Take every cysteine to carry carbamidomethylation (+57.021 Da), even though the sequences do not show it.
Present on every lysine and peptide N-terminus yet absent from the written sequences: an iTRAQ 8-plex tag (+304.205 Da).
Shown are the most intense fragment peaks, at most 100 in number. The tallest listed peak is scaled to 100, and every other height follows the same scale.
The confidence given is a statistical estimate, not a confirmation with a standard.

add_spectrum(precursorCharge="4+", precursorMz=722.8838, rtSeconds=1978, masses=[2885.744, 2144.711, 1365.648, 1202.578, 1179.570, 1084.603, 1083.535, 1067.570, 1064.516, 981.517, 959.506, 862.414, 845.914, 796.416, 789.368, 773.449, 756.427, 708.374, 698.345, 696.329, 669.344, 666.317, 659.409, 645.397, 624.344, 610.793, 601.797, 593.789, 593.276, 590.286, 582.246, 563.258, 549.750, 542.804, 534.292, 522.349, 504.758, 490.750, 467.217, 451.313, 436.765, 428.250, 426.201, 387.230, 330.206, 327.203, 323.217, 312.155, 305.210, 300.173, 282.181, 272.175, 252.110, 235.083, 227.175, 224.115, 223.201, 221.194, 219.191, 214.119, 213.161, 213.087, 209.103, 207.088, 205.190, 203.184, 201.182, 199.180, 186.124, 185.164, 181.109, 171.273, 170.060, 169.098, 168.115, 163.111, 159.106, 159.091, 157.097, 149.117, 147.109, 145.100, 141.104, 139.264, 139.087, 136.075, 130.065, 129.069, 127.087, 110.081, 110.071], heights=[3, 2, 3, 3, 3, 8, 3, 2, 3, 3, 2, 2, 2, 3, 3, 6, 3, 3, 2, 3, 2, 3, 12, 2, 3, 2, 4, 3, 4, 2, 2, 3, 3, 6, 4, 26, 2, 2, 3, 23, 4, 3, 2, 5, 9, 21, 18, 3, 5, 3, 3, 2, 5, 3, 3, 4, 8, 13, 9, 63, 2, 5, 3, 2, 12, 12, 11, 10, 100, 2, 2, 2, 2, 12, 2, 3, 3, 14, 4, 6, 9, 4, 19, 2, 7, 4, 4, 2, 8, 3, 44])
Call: NVIIWGNHSSTQYPDVNHAK
Assignment confidence: 90%
Modifications: only the fixed ones
Theoretical neutral mass: 2887.5190 Da
Mass error: -4.5 ppm
Bonds covered: 7 of 19
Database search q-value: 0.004
Precursor neutral mass: 2887.506 Da
Peaks accounted for: imm H (110.071), imm Y (136.075), imm W (159.091), tag ion (305.210), int PDV (312.155), y3++ (330.206), y4++ (387.230), y5-NH3++ (428.250), y5++ (436.765), y1+ (451.313), y2+ (522.349), y7-NH3++ (534.292), y7++ (542.804), y8++ (624.344), y3+ (659.409), y4-NH3+ (756.427), y4+ (773.449), y16-NH3++ (1064.516), y7-NH3+ (1067.570), y7+ (1084.603)

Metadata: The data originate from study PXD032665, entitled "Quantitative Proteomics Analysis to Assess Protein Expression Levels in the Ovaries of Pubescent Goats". Species of origin: Capra hircus. Experimental condition: strain: Anhui white goat; material: ovary; itraq mix: prepubertal and pubertal ovaries. The protein sample was treated with trypsin for digestion. The spectra were recorded on Q Exactive HF.